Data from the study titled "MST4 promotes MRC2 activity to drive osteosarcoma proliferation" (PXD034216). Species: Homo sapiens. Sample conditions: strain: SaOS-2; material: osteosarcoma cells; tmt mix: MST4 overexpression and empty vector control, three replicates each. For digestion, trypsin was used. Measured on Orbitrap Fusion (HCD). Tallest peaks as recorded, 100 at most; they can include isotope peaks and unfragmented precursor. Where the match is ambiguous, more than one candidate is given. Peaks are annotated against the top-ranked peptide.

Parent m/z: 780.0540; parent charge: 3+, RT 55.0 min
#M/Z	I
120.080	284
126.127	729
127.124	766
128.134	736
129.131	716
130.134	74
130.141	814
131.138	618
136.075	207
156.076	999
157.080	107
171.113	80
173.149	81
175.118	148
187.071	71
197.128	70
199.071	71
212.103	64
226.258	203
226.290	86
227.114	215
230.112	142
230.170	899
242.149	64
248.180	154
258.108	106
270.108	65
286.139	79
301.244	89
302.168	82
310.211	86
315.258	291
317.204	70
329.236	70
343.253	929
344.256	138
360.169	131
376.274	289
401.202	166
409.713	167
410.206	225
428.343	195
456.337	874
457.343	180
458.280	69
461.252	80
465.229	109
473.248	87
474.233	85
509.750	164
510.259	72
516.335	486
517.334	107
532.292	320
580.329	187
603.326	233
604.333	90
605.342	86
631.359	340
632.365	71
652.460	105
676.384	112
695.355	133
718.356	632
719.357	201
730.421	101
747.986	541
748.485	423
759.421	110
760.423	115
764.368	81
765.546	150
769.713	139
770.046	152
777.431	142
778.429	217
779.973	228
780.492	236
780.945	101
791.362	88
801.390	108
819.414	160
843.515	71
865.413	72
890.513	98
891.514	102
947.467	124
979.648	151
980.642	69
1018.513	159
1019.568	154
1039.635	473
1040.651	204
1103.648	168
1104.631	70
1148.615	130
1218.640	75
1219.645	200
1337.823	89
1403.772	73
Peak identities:
156.076,y1 +H
360.169,y3 +GF
473.248,y4 +L
764.368,y6 +YQ
865.413,y7 +T
317.204,b1 +[TMT6plex]-S
461.252,b3 +GS
532.292,b4 +A
603.326,b5 +A
718.356,b6 +D
819.414,b7 +T
947.467,b8 +Q
1018.513,b9 +A
474.233,y8-NH3 2+
509.750,y9-NH3 2+
801.390,b7-H2O
212.103,int SAA-H2O
230.112,int SAA
242.149,int AVA
258.108,int AAD
286.139,int VAD
120.080,Imm-F
136.075,Imm-Y
230.170,intact tag
126.127,tag reporter
127.124,tag reporter
128.134,tag reporter
129.131,tag reporter
130.134,tag reporter
130.141,tag reporter
131.138,tag reporter
157.080,y1 isotope
604.333,b5 isotope
719.357,b6 isotope
Possible peptides:
* [TMT6plex]-SGSAADTQAVADAVTYQLGFH (very strong)
Mods: a TMT 6/10/11-plex tag on the N-terminus
Chemical formula: C99[13C]4H157N26[15N]O35
Calculated mass: 2337.1440 Da
Intensity explained: 46%
Protein: Proteasome subunit beta type-6 (PSMB6, P28072)
Organism: Homo sapiens
Measured neutral mass: 2337.140 Da
Cleavage: one end was not made by the enzyme